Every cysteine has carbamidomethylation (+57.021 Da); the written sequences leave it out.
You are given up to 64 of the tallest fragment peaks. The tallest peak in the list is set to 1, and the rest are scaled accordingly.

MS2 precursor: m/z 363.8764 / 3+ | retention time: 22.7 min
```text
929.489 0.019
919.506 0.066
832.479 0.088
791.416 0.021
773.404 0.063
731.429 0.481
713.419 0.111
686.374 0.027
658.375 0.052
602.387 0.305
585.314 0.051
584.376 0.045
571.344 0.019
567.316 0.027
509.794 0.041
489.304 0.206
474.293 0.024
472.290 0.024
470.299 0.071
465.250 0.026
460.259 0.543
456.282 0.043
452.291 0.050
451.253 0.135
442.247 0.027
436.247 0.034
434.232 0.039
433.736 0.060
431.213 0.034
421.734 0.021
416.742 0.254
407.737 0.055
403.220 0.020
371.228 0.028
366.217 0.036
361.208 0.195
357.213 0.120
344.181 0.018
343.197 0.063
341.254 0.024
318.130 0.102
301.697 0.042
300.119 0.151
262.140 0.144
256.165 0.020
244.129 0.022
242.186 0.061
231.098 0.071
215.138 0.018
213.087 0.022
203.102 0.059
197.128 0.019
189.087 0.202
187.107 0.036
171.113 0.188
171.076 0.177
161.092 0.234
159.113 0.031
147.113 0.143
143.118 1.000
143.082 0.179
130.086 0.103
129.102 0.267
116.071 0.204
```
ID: AVSTEIKVDK (very high, 99%)
Molecular formula: C47H84N12O17
Theoretical neutral mass: 1088.6077 Da
Precursor error: -0.3 ppm
Matched intensity: 85%
Taxon: Homo sapiens
Labelled peaks:
- 129.102: y1-H2O
- 130.086: y1-NH3
- 143.118: a2
- 147.113: y1
- 159.113: int(VS-CO)
- 161.092: int(ST-CO)
- 171.076: int(ST-H2O)
- 171.113: b2
- 187.107: int(VS)
- 189.087: int(ST)
- 203.102: int(TE-CO)
- 213.087: int(TE-H2O)
- 231.098: int(TE)
- 242.186: int(IK)
- 244.129: y2-H2O
- 262.140: y2
- 300.119: int(STE-H2O)
- 301.697: y5²⁺
- 318.130: int(STE)
- 341.254: int(IKV)
- 343.197: y3-H2O
- 344.181: y3-NH3
- 357.213: y6-H2O²⁺
- 361.208: y3
- 366.217: y6²⁺
- 371.228: int(EIK)
- 407.737: y7-H2O²⁺
- 416.742: y7²⁺
- 431.213: int(STEI)
- 451.253: y8-H2O²⁺
- 456.282: int(IKVD)
- 460.259: y8²⁺
- 470.299: int(EIKV)
- 489.304: y4
- 509.794: y9²⁺
- 584.376: y5-H2O
- 602.387: y5
- 713.419: y6-H2O
- 731.429: y6
- 832.479: y7
- 919.506: y8

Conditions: The sample comes from Homo sapiens. The method of fragmentation was HCD.